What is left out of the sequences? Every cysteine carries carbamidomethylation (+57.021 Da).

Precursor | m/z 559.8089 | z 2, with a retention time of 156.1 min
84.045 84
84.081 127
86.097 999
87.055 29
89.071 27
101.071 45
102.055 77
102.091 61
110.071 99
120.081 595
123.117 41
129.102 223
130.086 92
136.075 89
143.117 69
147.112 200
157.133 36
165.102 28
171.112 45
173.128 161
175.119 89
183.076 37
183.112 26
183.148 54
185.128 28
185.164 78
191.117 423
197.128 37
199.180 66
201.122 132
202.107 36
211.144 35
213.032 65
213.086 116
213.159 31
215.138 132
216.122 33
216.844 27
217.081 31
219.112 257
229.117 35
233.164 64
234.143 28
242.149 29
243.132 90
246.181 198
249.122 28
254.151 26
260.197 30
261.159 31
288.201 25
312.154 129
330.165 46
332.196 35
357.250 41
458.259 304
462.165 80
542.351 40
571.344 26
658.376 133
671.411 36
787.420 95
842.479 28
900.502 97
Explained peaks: 147.11 -> y1 +K | 246.18 -> y2 +V | 458.26 -> y4 +PD | 571.34 -> y5 +L | 658.38 -> y6 +S | 787.42 -> y7 +E | 900.50 -> y8 +L | 219.11 -> b2 +AF | 332.20 -> b3 +L | 129.10 -> y1-H2O | 130.09 -> y1-NH3 | 191.12 -> a2 | 173.13 -> internal-SL-CO | 183.11 -> internal-SL-H2O | 183.15 -> internal-LP-CO | 201.12 -> internal-SL | 211.14 -> internal-LP | 213.09 -> internal-PD | 215.14 -> internal-LE-CO | 217.08 -> internal-ES | 233.16 -> internal-FL-CO | 243.13 -> internal-LE | 261.16 -> internal-FL | 312.15 -> internal-PDV | 330.17 -> internal-LES | 84.05 -> E-H2O immonium | 84.08 -> K-NH3 immonium | 86.10 -> L/I immonium | 102.06 -> E immonium | 120.08 -> F immonium
Possible peptides: {"AFLESLPDVK": "99%"}
Modifications: none
Monoisotopic mass: 1117.6019 Da
Protein's organism: Danio rerio
Measured neutral mass: 1117.603 Da
Order not fixed by the main ion series: A1-F2, P7-D8

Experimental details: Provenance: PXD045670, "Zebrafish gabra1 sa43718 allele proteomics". Source species: Danio rerio. Conditions of this sample: material: whole brain homogenate. Protease used: trypsin. Measured on Q Exactive.